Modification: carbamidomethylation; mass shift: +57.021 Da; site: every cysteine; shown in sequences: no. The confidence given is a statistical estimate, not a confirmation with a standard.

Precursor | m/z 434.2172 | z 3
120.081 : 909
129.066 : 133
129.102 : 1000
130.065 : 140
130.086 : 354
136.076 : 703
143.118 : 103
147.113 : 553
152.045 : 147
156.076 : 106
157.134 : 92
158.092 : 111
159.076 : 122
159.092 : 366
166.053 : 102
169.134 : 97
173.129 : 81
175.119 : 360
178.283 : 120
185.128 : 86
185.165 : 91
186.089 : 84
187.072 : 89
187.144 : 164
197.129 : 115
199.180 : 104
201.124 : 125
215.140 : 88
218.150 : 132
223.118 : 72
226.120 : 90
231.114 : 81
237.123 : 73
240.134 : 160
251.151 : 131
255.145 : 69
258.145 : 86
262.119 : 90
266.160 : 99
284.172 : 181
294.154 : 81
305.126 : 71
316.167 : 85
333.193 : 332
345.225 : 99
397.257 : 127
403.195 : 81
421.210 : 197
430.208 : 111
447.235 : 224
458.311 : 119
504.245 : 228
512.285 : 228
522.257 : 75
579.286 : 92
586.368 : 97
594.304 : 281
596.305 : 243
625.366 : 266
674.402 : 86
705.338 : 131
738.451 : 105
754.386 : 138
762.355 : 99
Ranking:
  KEYTGQFNWK - 99%
Error: +3.8 ppm
Intensity explained: 56%
Cleavages seen: 7 of 9
Measured neutral mass: 1299.630 Da
Matched peaks:
  147.113 y1+
  333.193 y2+
  447.235 y3+
  594.304 y4+
  258.145 b2+
  421.210 b3+
  522.257 b4+
  129.102 y1-H2O+
  130.086 y1-NH3+
  316.167 y2-NH3+
  430.208 y3-NH3+
  705.338 y5-NH3+
  762.355 y6-NH3+
  240.134 b2-H2O+
  403.195 b3-H2O+
  504.245 b4-H2O+
  158.092 internal GQ-CO
  159.076 internal TG
  186.089 internal GQ
  262.119 internal FN
  120.081 imm F
  136.076 imm Y
  159.092 imm W

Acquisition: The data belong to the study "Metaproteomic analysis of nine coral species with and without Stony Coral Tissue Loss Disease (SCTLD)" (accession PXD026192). Experimental condition: organism: Meandrina meandrites; material: coral nubbin (tissue with skeleton). Cleavage enzyme: trypsin. Data acquired on Orbitrap Fusion Lumos.